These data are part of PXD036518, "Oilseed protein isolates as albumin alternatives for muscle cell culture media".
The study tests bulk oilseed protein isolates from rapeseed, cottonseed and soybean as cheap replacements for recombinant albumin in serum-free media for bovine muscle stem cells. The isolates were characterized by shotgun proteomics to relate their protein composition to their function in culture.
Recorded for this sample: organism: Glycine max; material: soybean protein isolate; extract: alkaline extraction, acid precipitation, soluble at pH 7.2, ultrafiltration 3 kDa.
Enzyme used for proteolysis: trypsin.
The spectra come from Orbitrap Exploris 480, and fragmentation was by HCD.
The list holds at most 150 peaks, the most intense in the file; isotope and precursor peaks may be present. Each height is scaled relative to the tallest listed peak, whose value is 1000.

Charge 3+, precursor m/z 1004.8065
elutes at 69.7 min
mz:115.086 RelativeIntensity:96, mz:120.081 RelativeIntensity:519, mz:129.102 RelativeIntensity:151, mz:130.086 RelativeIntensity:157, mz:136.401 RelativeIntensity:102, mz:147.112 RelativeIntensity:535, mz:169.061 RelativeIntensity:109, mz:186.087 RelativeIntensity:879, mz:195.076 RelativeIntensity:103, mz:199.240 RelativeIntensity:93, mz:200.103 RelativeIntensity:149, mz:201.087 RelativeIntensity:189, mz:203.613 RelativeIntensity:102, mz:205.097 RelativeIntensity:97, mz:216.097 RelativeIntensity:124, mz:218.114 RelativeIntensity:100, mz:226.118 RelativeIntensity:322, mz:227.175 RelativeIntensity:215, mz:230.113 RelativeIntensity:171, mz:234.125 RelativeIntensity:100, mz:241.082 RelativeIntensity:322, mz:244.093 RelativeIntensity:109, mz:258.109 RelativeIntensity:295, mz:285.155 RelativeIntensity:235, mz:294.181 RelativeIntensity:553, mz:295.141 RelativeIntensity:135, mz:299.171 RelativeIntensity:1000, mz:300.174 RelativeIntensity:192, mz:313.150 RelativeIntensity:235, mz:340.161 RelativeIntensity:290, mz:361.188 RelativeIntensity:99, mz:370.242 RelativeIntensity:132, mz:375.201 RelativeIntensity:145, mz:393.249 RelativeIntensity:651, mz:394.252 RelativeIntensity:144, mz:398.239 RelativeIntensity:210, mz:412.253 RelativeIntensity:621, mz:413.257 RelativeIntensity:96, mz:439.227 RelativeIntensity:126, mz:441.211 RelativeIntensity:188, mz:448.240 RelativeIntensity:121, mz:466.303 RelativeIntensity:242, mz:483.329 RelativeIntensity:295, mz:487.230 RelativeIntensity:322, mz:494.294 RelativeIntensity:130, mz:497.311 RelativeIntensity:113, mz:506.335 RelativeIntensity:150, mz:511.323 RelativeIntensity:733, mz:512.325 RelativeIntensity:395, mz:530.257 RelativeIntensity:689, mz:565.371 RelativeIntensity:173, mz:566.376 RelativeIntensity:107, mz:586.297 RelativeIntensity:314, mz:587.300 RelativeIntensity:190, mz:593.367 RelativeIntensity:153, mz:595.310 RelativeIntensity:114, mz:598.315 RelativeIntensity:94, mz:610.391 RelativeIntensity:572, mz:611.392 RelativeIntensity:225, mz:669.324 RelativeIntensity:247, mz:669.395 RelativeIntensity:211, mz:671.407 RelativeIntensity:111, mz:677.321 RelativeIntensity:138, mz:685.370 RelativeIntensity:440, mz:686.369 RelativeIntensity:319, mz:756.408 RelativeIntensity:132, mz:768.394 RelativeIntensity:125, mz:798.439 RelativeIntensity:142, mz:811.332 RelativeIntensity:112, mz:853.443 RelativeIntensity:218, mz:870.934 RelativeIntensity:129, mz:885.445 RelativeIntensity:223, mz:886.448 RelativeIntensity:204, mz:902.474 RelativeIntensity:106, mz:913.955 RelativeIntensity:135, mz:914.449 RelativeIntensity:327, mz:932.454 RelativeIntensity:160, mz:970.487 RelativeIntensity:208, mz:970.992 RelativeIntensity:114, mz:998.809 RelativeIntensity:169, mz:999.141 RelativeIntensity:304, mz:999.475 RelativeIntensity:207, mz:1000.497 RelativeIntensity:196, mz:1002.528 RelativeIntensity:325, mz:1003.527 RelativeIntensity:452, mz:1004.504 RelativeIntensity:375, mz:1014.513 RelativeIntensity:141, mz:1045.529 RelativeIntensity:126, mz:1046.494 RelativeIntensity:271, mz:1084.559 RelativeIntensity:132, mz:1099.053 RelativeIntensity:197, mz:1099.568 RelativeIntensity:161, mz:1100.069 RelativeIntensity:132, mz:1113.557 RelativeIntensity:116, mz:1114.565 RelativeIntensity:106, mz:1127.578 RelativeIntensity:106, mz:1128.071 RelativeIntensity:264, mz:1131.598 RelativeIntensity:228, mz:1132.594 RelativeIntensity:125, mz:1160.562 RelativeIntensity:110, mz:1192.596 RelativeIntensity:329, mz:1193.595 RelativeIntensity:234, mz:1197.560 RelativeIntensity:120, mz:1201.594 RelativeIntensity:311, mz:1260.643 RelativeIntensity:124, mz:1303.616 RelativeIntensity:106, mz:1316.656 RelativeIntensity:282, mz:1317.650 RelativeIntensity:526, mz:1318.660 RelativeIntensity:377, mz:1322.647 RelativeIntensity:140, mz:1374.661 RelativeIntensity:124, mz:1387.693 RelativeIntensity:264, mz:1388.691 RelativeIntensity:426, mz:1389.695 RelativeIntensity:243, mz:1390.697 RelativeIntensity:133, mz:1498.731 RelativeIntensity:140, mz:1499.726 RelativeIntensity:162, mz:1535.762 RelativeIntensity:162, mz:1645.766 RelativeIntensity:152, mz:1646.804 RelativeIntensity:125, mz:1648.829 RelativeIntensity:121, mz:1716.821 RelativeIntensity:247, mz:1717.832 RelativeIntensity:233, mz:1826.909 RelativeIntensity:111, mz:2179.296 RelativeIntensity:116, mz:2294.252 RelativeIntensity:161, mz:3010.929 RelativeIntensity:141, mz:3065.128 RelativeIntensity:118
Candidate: QEEENEGGSILSGFTLEFLEHAFSVDK
Estimated confidence: 0.90
PTMs: none; Theoretical neutral mass: 3011.4036 Da; Error: -2.0 ppm; Bond coverage: 12 of 26; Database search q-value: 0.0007; From protein: Glycinin G1 (GY1, P04776); Measured neutral mass: 3011.398 Da; Termini: one end was not made by the enzyme; Residues whose order the peaks leave open: Q1-E2, E3-E6, G8-I10, S12-F14, T15-E17, E20-A22, S24-D26
Fragment assignments: y1 (147.112); y4 (448.240); y5 (595.310); y8 (932.454); y9 (1045.529); y10 (1192.596); y13 (1535.762); y13²⁺ (768.394); y16 (1826.909); y16²⁺ (913.955); y17²⁺ (970.487); y20²⁺ (1099.053); y21²⁺ (1127.578); b2 (258.109); y1-H2O (129.102); y1-NH3 (130.086); y8-H2O (914.449); y11-H2O (1303.616); b2-NH3 (241.082); a2 (230.113); prec-H2O³⁺ (998.809); immonium F (120.081); y17²⁺+i (970.992); prec-H2O³⁺+i (999.141); prec-H2O³⁺+2i (999.475); y21²⁺+i (1128.071); y10+i (1193.595)